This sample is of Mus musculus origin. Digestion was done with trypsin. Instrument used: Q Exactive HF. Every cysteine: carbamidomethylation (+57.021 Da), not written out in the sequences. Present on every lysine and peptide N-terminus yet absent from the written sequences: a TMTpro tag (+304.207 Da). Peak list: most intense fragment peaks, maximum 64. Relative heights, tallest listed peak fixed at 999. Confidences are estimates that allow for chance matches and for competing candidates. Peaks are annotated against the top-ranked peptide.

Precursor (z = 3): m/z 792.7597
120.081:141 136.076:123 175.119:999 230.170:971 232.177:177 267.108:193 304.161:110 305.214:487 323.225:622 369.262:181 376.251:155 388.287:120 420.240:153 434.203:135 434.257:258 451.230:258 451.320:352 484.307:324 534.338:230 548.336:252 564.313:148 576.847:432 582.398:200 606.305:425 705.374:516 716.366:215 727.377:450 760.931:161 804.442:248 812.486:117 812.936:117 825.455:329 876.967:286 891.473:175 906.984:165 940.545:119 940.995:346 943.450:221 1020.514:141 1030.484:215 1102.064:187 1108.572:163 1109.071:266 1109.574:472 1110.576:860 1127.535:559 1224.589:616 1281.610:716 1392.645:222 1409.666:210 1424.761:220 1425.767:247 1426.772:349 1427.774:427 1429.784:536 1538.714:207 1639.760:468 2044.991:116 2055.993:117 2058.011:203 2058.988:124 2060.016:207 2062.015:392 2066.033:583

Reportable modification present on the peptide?
No modifications to list.

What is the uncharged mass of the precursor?
Applying (m/z − 1.00728) × 3 yields 2375.257 Da.

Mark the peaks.
175.12 (y1 +R); 304.16 (y2 +E); 451.23 (y3 +F); 564.31 (y4 +I); 727.38 (y5 +Y); 943.45 (y7 +SE); 1030.48 (y8 +S); 1127.54 (y9 +P); 1224.59 (y10 +P); 1281.61 (y11 +G); 1409.67 (y12 +Q); 1538.71 (y13 +E); 1639.76 (y14 +T); 369.26 (b1^2+ +K); 484.31 (b3^2+ +TE); 548.34 (b4^2+ +Q); 576.85 (b5^2+ +G); 760.93 (b9^2+); 825.46 (b10^2+ +E); 906.98 (b11^2+ +Y); 434.20 (y3-NH3); 1392.65 (y12-NH3); 120.08 (imm. F); 136.08 (imm. Y); 305.21 (whole tag)

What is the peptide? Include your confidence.
KTEQGPPSSEYIFER - 0.99

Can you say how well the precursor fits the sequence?
The calculated value is m/z 792.7612, and the resulting error is -1.9 ppm.

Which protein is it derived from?
Ornithine aminotransferase, mitochondrial (Oat, P29758), residues 32 to 46.

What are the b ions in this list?
b1, b3, b4, b5, b9, b10 and b11.